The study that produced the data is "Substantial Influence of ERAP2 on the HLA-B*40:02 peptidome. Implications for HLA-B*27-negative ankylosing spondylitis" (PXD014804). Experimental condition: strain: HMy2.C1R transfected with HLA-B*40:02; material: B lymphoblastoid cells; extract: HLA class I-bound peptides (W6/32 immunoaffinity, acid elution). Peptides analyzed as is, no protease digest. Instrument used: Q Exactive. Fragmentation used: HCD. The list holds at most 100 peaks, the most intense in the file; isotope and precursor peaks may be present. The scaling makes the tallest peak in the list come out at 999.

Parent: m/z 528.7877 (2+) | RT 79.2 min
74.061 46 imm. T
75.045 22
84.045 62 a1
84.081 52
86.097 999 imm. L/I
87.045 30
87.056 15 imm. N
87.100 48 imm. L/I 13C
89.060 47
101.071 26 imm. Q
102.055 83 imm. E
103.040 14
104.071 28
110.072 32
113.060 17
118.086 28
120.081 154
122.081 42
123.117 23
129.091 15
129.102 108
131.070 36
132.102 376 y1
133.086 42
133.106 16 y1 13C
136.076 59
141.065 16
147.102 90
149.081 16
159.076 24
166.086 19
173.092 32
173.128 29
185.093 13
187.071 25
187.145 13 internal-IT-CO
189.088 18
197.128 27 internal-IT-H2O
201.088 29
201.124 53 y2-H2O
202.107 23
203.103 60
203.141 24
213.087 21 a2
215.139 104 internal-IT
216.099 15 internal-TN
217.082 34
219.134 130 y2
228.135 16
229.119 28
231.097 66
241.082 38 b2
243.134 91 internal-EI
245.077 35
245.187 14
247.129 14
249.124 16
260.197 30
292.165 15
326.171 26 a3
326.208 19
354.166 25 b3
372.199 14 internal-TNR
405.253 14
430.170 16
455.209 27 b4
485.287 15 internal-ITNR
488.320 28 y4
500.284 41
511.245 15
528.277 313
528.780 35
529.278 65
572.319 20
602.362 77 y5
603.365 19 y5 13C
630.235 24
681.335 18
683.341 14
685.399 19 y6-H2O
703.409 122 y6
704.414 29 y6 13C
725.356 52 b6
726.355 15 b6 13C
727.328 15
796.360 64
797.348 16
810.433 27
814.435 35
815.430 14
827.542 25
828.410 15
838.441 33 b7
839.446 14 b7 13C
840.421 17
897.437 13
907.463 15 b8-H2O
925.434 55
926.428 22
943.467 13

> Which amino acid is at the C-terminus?
The residue is leucine or isoleucine (L/I).

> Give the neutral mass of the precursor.
Subtract 1.00728 from the m/z and multiply the result by 2: 1055.561 Da.

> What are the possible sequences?
[-17.0265]-QEITNRLSL
Confidence: firm, 99%

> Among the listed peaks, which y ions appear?
y1, y2, y4, y5 and y6.